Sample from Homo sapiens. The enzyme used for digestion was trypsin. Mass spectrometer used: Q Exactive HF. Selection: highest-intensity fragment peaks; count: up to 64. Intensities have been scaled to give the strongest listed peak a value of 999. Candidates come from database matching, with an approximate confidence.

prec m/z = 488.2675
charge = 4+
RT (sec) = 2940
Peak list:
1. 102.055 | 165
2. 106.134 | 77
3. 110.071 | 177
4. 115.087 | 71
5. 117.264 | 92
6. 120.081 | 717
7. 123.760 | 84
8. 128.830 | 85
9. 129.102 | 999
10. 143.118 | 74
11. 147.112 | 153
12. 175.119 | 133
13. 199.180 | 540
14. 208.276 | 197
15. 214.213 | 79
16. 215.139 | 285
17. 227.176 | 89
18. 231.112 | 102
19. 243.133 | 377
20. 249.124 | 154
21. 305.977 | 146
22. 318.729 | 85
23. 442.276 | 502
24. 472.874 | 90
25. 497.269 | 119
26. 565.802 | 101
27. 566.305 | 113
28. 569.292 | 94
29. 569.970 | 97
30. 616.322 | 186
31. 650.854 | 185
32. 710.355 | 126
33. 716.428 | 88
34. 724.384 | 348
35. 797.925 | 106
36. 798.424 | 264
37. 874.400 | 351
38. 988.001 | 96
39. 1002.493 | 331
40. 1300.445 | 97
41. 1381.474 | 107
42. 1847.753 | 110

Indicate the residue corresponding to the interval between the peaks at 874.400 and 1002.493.
That is a gap of 128.093, so it matches lysine (K) (residue mass 128.095).

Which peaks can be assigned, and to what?
102.06 [imm(E)]; 120.08 [imm(F)]; 175.12 [y1]; 199.18 [a2]; 215.14 [int LE-28]; 227.18 [b2]; 243.13 [int LE]; 442.28 [y4]; 565.80 [y9^2]; 566.31 [y9^2 M+1]; 616.32 [y5]; 650.85 [y11^2]; 724.38 [y12^2]; 797.93 [y13^2]; 874.40 [y7]; 1002.49 [y8]

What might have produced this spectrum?
ILEFFGLKKEEC[Propionamide]PAVR
Probability: 0.90

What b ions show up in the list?
b2.

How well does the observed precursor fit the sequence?
Calc. m/z 488.2684, error -1.8 ppm.